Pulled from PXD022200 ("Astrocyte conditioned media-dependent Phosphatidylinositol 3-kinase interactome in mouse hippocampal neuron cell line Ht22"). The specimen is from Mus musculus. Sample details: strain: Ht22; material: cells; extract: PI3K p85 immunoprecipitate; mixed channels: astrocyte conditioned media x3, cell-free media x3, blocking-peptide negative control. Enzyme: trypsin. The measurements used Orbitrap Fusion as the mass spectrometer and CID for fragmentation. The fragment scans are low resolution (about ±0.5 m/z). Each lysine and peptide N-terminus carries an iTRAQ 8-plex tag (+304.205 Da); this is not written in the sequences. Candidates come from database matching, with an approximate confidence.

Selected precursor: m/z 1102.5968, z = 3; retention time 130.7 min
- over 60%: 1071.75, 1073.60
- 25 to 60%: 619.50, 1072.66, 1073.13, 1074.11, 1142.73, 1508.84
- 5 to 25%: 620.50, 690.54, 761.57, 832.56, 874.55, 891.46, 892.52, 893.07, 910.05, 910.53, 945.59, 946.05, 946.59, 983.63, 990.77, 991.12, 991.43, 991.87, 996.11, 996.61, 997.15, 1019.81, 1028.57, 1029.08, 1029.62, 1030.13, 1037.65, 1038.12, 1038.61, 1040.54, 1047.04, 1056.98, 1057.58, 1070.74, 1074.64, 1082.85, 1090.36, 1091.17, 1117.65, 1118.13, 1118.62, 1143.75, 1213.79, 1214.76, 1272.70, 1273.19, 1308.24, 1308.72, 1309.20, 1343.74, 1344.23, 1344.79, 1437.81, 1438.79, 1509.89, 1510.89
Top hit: AFLADPSAFAAAAPAAAATTAAPAAAAAPAK picked at isotope +1
Conf.: 90%
Alternatives: none found
Molecular formula: C136[13C]14H238N38[15N]2O43
Calculated monoisotopic mass: 3303.8077 Da
Share of listed intensity explained: 50%
Protein's organism: Mus musculus
Measured neutral mass: 3304.769 Da (M+1 peak)
Interpreted peaks: y3+ 619.50; y3+ iso1 620.50; y4+ 690.54; y5+ 761.57; y6+ 832.56; b16++ 874.55; b17++ 910.05; b18++ 945.59; b19++ 996.11; b20-H2O++ 1037.65; y9+ 1071.75; y9+ iso1 1072.66; b21-H2O++ 1073.13; b22++ 1117.65; y10+ 1142.73; y10+ iso1 1143.75; y11+ 1213.79; y11+ iso1 1214.76; b26++ 1272.70; b27++ 1308.24; b28++ 1343.74; b12+ 1437.81; b12+ iso1 1438.79; b13+ 1508.84; b13+ iso1 1509.89